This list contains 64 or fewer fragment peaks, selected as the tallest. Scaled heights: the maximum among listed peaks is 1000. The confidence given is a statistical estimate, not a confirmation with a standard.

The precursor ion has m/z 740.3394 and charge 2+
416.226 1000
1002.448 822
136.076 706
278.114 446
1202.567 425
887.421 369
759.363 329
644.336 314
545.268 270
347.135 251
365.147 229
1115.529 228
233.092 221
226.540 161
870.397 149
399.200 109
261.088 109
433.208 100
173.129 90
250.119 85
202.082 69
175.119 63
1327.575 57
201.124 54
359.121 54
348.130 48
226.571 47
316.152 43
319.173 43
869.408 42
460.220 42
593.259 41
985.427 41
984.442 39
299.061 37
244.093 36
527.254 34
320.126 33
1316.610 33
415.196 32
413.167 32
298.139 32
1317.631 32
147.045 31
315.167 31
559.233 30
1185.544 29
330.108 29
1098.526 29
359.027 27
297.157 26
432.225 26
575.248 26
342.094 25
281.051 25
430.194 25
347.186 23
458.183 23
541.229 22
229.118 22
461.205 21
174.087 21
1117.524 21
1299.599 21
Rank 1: YNSLDQDVEPGSR - 99%
Calculated monoisotopic mass: 1478.6638 Da; From protein: NADP-dependent oxidoreductase domain-containing protein (FOMPIDRAFT_1124669, S8FCD8); Protein positions: 222-234; Measured neutral mass: 1478.664 Da
What each peak is:
416.226 1000 <y4+>
1002.448 822 <y9+>
136.076 706 <imm Y>
278.114 446 <b2+>
1202.567 425 <y11+>
887.421 369 <y8+>
759.363 329 <y7+>
644.336 314 <y6+>
545.268 270 <y5+>
347.135 251 <b3-H2O+>
365.147 229 <b3+>
1115.529 228 <y10+>
233.092 221 <?>
226.540 161 <?>
870.397 149 <y8-NH3+>
399.200 109 <y4-NH3+>
261.088 109 <b2-NH3+>
433.208 100 <?>
173.129 90 <internal SL-CO>
250.119 85 <a2+>
202.082 69 <internal NS>
175.119 63 <y1+>
1327.575 57 <?>
201.124 54 <internal SL>
359.121 54 <internal DQD>
348.130 48 <?>
226.571 47 <?>
316.152 43 <internal SLD>
319.173 43 <y3+>
869.408 42 <y8-H2O+>
460.220 42 <b4-H2O+>
593.259 41 <b5+>
985.427 41 <y9-NH3+>
984.442 39 <y9-H2O+>
299.061 37 <?>
244.093 36 <internal DQ>
527.254 34 <y5-H2O+>
320.126 33 <?>
1316.610 33 <y12+>
415.196 32 <?>
413.167 32 <?>
298.139 32 <internal SLD-H2O>
1317.631 32 <?>
147.045 31 <?>
315.167 31 <internal NSL>
559.233 30 <?>
1185.544 29 <y11-NH3+>
330.108 29 <?>
1098.526 29 <?>
359.027 27 <?>
297.157 26 <internal NSL-H2O>
432.225 26 <?>
575.248 26 <b5-H2O+>
342.094 25 <?>
281.051 25 <?>
430.194 25 <internal NSLD>
347.186 23 <?>
458.183 23 <?>
541.229 22 <?>
229.118 22 <internal LD>
461.205 21 <b4-NH3+>
174.087 21 <internal NS-CO>
1117.524 21 <?>
1299.599 21 <?>

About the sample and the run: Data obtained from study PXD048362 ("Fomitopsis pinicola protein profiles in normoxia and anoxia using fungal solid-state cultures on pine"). Derived from Fomitopsis pinicola. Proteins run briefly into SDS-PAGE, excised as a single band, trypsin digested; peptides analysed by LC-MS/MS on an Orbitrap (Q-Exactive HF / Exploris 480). Digestion enzyme: trypsin. These spectra were measured on Orbitrap Exploris 480.